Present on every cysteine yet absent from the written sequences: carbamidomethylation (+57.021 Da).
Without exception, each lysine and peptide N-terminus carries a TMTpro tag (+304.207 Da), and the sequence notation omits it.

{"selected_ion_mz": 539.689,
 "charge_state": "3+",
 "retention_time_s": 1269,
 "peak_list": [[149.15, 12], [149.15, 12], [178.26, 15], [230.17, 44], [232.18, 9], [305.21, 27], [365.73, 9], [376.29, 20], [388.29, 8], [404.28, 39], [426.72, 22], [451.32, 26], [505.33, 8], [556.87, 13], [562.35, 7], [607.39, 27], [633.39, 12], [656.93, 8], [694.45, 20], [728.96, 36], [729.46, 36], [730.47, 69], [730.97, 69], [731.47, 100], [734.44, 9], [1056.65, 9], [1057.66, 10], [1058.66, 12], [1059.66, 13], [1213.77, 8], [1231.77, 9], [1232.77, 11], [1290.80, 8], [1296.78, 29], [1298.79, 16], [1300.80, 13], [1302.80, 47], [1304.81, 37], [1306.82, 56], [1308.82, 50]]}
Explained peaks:
451.32,y1 +K
556.87,y5^2
1213.77,y6 +T
607.39,y6^2
404.28,b1 +V
505.33,b2 +T
562.35,b3 +G
633.39,b4 +A
734.44,b5 +T
376.29,a1
305.21,cleaved tag
First choice: VTGATKK
Estimated confidence: very high
Other possibilities: none
Mods: only the fixed ones
Calculated mass: 1616.0443 Da
Intensity explained: 20%
Bonds covered: 6 of 6
From protein: Dihydrolipoyl dehydrogenase, mitochondrial (Dld, O08749)
Neutral mass: 1616.045 Da
Order taken from the database: none

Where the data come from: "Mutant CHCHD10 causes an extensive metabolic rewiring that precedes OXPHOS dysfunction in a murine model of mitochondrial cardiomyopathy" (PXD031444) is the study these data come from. The sample under study is from Mus musculus. Experimental condition: material: heart. Protein cleavage by trypsin. Spectra were recorded on Orbitrap Fusion Lumos using HCD fragmentation.